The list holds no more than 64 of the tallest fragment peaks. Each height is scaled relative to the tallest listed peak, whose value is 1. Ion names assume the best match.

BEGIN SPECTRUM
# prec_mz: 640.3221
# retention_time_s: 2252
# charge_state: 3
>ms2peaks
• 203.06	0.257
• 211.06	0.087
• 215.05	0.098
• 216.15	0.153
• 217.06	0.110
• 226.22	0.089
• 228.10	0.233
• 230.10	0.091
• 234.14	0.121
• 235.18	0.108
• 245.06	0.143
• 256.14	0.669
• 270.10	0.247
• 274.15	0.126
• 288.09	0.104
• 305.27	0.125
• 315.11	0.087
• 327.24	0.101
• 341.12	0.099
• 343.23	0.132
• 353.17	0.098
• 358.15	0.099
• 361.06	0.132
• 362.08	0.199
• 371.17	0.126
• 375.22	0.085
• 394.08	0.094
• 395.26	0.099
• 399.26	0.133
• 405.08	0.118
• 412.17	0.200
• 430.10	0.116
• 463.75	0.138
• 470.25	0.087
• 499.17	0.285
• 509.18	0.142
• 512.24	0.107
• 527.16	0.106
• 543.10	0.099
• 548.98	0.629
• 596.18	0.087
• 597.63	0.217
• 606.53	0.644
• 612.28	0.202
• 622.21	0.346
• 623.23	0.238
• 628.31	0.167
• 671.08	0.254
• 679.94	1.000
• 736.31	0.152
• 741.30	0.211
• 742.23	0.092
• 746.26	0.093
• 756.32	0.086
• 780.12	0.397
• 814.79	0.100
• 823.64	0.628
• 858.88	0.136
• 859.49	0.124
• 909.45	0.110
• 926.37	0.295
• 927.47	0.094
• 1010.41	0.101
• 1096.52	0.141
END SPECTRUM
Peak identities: b2 203.06 | y2 234.14 | b3 274.15 | y3-NH3 288.09 | b4 361.06 | y4 362.08 | y7^2 371.17 | b5-H2O 430.10 | y9^2 463.75 | y5 499.17 | y11^2 548.98 | y12^2 606.53 | y6 628.31 | y13^2 679.94 | y14^2 736.31 | y7 741.30 | y7 13C 742.23 | y15^2 780.12 | y16^2 823.64 | y17^2 858.88 | y9-NH3 909.45 | y9 926.37 | y9 13C 927.47 | y11 1096.52
Possible peptides: {"DSASSIFN[Deamidated]GIGKIEHGASK": 0.90}
Mods: deamidation on N8
Theoretical neutral mass: 1917.9432 Da
Precursor mass error: +0.7 ppm
Matched intensity: 52%
Species: Bacillus subtilis
Precursor neutral mass: 1917.944 Da

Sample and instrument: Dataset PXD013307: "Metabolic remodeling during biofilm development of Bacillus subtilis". Sample source (organism): Bacillus subtilis subsp. subtilis NCIB 3610 = ATCC 6051 = DSM 10. The protease used was trypsin. Tandem mass spectra were obtained by HCD. MS2 resolution: low (0.5 m/z tolerance).